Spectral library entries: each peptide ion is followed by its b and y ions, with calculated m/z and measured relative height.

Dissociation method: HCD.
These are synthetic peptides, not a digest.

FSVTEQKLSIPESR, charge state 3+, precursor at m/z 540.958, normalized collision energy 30
BEGIN PEAKS
(175.12, 8) [y1]
(235.11, 20) [b2]
(244.63, 31) [y4(2+)]
(262.15, 9) [y2]
(334.18, 1) [b3]
(391.19, 6) [y3]
(410.71, 1) [b7(2+)]
(435.22, 3) [b4]
(465.27, 3) [y8(2+)]
(467.26, 2) [b8(2+)]
(488.25, 100) [y4]
(510.77, 2) [b9(2+)]
(529.30, 7) [y9(2+)]
(564.27, 1) [b5]
(593.82, 5) [y10(2+)]
(601.33, 12) [y5]
(644.35, 40) [y11(2+)]
(680.36, 1) [b12(2+)]
(688.36, 35) [y6]
(692.33, 2) [b6]
(693.88, 34) [y12(2+)]
(737.40, 37) [y13(2+)]
(801.45, 23) [y7]
(820.42, 2) [b7]
(929.54, 7) [y8]
(933.50, 2) [b8]
(1020.54, 7) [b9]
(1057.60, 2) [y9]
(1133.62, 1) [b10]
(1186.64, 1) [y10]
(1287.69, 1) [y11]
END PEAKS

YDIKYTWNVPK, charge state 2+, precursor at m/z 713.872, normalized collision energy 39
BEGIN PEAKS
(147.11, 26) [y1]
(244.17, 100) [y2]
(279.10, 34) [b2]
(343.23, 6) [y3]
(392.18, 5) [b3]
(457.28, 3) [y4]
(520.28, 4) [b4]
(592.29, 1) [b9(2+)]
(643.36, 5) [y5]
(683.34, 8) [b5]
(744.40, 6) [y6]
(784.39, 4) [b6]
(907.47, 10) [y7]
(970.47, 2) [b7]
(1035.56, 4) [y8]
(1084.51, 2) [b8]
END PEAKS

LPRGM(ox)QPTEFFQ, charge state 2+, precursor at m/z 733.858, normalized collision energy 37
BEGIN PEAKS
(147.08, 100) [y1]
(294.14, 59) [y2]
(350.18, 7) [b6(2+)]
(367.25, 6) [b3]
(398.71, 2) [b7(2+)]
(441.21, 2) [y3]
(449.23, 5) [b8(2+)]
(513.76, 9) [b9(2+)]
(571.30, 9) [b5]
(587.29, 3) [b10(2+)]
(699.36, 43) [b6]
(768.36, 2) [y6]
(896.41, 3) [y7]
(897.46, 7) [b8]
(1026.50, 52) [b9]
(1173.57, 17) [b10]
(1320.64, 3) [b11]
END PEAKS